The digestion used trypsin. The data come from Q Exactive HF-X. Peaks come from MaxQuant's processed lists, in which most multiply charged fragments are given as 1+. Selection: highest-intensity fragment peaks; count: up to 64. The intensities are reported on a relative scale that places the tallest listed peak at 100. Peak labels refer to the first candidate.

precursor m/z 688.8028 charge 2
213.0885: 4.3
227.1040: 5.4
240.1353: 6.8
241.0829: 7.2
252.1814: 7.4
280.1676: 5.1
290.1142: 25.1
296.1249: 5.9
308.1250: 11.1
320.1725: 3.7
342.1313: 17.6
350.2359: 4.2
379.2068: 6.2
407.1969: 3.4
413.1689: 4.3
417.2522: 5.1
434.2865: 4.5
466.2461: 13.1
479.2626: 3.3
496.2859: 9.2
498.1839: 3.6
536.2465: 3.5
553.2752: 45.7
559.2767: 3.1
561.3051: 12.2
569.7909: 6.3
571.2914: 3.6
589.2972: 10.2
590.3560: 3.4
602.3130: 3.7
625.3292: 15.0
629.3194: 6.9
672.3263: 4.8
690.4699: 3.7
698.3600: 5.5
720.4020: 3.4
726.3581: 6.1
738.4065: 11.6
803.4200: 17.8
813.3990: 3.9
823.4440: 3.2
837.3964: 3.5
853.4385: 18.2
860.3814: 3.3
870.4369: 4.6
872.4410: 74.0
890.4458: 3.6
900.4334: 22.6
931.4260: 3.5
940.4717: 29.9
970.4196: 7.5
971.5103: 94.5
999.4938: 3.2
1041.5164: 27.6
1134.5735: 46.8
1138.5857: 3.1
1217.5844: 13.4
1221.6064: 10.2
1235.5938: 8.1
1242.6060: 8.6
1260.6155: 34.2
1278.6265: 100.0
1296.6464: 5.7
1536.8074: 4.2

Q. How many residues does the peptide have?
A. 12 residues long.

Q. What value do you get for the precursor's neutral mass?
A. First m/z − 1.00728, then × 2: 1375.591 Da.

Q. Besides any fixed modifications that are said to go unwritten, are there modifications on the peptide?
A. Yes. Reportable: phosphorylation on S5.

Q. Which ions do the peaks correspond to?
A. 379.2068 y3, 466.2461 y4, 553.2752 y5, 803.4200 y7, 970.4196 y8, 308.1250 b3, 407.1969 b4, 536.2465 y5-NH3, 672.3263 y6-H2O, 872.4410 y8-H3PO4, 971.5103 y9-H3PO4, 1134.5735 y10-H3PO4, 1221.6064 y11-H3PO4, 290.1142 b3-H2O, 589.2972 b6-H3PO4, 726.3581 b7-H3PO4, 813.3990 b8-H3PO4, 900.4334 b9-H3PO4

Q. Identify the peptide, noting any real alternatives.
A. GSYVS(ph)IHSSGFR (firm, 99%)

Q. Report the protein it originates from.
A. ATP-dependent RNA helicase DDX39A (DDX39A, O00148), residues 36 to 47; the same sequence is also encoded elsewhere (other genes: 1).

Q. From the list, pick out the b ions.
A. b3 and b4.

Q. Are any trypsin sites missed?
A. None were missed.

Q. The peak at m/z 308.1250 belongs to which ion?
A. The annotation at m/z 308.1250 is b3, which stands for the first 3 residues (GSY), charge 1+.